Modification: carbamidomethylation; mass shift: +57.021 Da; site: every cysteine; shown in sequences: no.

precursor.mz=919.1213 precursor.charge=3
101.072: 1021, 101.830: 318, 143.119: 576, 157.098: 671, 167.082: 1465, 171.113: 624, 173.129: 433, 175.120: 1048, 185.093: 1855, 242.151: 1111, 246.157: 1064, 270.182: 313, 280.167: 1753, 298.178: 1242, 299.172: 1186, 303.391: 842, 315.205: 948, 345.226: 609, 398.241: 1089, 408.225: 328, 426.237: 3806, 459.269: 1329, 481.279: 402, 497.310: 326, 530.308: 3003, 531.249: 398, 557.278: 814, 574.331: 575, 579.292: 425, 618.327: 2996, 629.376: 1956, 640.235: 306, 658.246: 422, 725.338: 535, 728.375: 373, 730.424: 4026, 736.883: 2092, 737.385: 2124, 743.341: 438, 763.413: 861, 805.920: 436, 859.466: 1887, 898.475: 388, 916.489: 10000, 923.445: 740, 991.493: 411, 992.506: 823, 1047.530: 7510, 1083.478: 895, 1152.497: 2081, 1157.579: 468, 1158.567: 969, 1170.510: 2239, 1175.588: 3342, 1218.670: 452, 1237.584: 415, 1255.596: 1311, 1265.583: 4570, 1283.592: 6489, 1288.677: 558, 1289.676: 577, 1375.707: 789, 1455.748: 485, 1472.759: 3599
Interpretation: GLQVVEHCCSIPSLQMGETVANVAR (confident)
Modifications: only the fixed ones; Elemental formula: C114H191N35O38S3; Theoretical neutral mass: 2754.3251 Da; Matched intensity: 88%; Bonds covered: 22 of 24; Precursor neutral mass: 2754.342 Da; Order not fixed by the main ion series: G1-L2, E6-H7
Fragment ions: {"101.07": "immonium Q", "143.12": "a2+", "157.10": "int. PS-CO", "167.08": "int. PS-H2O", "171.11": "b2+", "175.12": "y1+", "185.09": "int. PS", "242.15": "int. LQ", "246.16": "y2+", "280.17": "int. SIP-H2O", "298.18": "int. SIP", "299.17": "b3+", "345.23": "y3+", "398.24": "b4+", "426.24": "int. PSLQ", "459.27": "y4+", "497.31": "b5+", "530.31": "y5+", "557.28": "int. PSLQM", "579.29": "y11-H2O++", "629.38": "y6+", "725.34": "b13-H2O++", "728.38": "y14-NH3++", "730.42": "y7+", "736.88": "y14++", "737.39": "y14++ isotope", "763.41": "b7+", "859.47": "y8+", "898.48": "y9-H2O+", "916.49": "y9+", "923.45": "b8+", "1047.53": "y10+", "1083.48": "b9+", "1152.50": "b10-H2O+", "1157.58": "y11-H2O+", "1158.57": "y11-NH3+", "1170.51": "b10+", "1175.59": "y11+", "1255.60": "b23++", "1265.58": "b11-H2O+", "1283.59": "b11+", "1288.68": "y12+", "1289.68": "y12+ isotope", "1375.71": "y13+", "1472.76": "y14+"}

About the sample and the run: The sample was taken from Drosophila melanogaster. The protease used was trypsin. Note that fragmentation was by HCD.